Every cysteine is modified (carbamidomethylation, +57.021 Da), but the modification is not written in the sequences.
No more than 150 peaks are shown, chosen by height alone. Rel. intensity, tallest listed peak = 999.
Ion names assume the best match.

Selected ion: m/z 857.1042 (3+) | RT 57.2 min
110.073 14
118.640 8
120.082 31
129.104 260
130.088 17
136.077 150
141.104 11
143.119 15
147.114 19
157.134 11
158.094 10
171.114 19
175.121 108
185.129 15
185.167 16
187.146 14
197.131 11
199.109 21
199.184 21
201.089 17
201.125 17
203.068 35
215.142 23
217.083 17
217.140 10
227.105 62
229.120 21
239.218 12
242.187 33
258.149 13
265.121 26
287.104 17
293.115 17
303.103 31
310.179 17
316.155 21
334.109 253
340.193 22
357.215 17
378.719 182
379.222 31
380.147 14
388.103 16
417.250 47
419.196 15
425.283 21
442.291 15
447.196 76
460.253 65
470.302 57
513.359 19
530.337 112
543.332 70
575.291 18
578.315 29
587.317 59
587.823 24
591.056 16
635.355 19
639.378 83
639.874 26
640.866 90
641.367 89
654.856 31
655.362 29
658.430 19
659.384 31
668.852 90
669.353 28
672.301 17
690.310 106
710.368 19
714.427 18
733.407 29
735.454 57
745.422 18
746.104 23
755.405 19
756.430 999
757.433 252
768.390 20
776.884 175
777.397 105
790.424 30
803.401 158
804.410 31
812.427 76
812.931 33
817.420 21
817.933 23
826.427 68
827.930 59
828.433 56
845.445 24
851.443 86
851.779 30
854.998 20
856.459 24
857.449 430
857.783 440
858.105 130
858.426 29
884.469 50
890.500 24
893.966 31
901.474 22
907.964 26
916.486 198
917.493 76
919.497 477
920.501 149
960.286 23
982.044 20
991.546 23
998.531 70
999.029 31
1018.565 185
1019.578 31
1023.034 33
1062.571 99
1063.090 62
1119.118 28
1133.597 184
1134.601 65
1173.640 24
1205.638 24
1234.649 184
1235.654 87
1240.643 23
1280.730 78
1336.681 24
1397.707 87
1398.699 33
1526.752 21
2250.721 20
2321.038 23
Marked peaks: 756.430 -> y6 | 919.497 -> y7 | 757.433 -> y6 13C | 1018.565 -> y8 | 1133.597 -> y9 | 1234.649 -> y10 | 378.719 -> y6 2+ | 136.077 -> Imm-Y | 920.501 -> y7 13C | 530.337 -> y4 | 175.121 -> y1 | 1397.707 -> y11 | 1235.654 -> y10 13C | 851.443 -> precursor-NH3 3+ | 1134.601 -> y9 13C | 460.253 -> y7 2+ | 227.105 -> int(PE) | 417.250 -> y3 | 1398.699 -> y11 13C | 379.222 -> y6 2+ 13C | 659.384 -> y5 | 851.779 -> precursor-NH3 3+ 13C | 265.121 -> int(YT) | 340.193 -> int(PEI) | 199.109 -> int(PE-CO) | 1526.752 -> y12 | 229.120 -> int(DI) | 316.155 -> int(TDV) | 201.125 -> int(DI-CO) | 217.083 -> int(TD) | 293.115 -> int(EY) | 380.147 -> int(YTD) | 158.094 -> y1-NH3
Candidate: EM[Oxidation]LRDIIREYTDVYPEIIER
Est. probability: 0.90
Modifications: oxidation on M2
Formula: C113H181N29O37S
Mass error: +0.5 ppm
Matched intensity: 42%
Residues the ladder does not order: E1-R8, I18-E19

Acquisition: The origin of the sample is Homo sapiens. Precursors were fragmented using HCD.